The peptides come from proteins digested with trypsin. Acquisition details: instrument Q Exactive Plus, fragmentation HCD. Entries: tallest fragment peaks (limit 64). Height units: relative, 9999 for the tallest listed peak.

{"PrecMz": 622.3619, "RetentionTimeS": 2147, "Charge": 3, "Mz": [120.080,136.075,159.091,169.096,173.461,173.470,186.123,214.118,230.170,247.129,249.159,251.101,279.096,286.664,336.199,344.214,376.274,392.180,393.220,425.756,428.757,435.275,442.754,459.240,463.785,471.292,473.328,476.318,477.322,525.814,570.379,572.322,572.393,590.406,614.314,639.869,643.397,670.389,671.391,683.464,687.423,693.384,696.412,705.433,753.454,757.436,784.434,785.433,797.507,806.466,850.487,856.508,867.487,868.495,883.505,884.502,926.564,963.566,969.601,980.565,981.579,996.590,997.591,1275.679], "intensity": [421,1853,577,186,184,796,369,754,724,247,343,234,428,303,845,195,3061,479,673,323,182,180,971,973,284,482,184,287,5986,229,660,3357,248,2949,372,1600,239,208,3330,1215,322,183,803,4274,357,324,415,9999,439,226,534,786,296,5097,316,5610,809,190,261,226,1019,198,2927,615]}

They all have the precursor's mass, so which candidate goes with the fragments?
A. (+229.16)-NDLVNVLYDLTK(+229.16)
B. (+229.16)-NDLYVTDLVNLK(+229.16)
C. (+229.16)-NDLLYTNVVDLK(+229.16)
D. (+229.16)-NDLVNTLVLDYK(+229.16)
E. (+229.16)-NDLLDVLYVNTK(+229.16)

Which one? A, (+229.16)-NDLVNVLYDLTK(+229.16). Matched fragment ions of the b and y series: 14 for A, 4 for B, 4 for C, 6 for D and 5 for E.

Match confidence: firm
Identified fragments:
m/z 376.274: y1 +K(+229.16)
m/z 477.322: y2 +T
m/z 590.406: y3 +L
m/z 705.433: y4 +D
m/z 868.495: y5 +Y
m/z 981.579: y6 +L
m/z 344.214: b1 +(+229.16)-N
m/z 459.240: b2 +D
m/z 572.322: b3 +L
m/z 671.391: b4 +V
m/z 785.433: b5 +N
m/z 884.502: b6 +V
m/z 997.591: b7 +L
m/z 1275.679: b9 +YD
m/z 572.393: y3-18
m/z 687.423: y4-18
m/z 850.487: y5-18
m/z 963.566: y6-18
m/z 980.565: b7-17
m/z 643.397: a4
m/z 757.436: a5
m/z 856.508: a6
m/z 186.123: internal-VN-28
m/z 214.118: internal-VN
m/z 251.101: internal-YD-28
m/z 279.096: internal-YD
m/z 392.180: internal-LYD
m/z 136.075: imm Y
m/z 230.170: whole tag